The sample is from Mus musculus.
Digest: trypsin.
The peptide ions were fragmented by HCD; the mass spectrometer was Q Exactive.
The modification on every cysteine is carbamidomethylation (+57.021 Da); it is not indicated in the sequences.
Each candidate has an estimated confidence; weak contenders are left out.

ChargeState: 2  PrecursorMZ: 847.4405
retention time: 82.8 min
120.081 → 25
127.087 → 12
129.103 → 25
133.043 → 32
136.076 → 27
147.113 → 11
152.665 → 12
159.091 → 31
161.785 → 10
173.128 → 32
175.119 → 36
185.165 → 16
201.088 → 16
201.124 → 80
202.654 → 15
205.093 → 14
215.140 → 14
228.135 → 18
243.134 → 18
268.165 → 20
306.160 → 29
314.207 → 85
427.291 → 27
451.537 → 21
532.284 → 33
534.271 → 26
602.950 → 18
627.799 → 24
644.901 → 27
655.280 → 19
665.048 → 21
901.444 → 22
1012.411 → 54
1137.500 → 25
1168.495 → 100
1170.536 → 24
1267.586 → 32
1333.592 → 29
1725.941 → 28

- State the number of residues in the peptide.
  It has 16 residues.

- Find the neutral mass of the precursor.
  That works out to 1692.866 Da: (m/z − 1.00728) × 2.

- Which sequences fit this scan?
  SIIIVGVGNADFSDMR
Reliability: 99%

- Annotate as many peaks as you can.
  y11 at 1168.495 | b3 at 314.207 | b2 at 201.124 | y9 at 1012.411 | y1 at 175.119 | y12 at 1267.586 | a2 at 173.128 | y2 at 306.160 | b4 at 427.291 | Imm-F at 120.081 | y5 at 655.280

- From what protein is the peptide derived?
  Copine-6 (Cpne6, Q9Z140), residues 465 to 480.

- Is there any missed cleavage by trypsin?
  No site was missed.

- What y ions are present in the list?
  y1, y2, y5, y9, y11 and y12.

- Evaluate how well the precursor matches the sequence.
  theoretical_mz=847.4325; error=+9.4 ppm.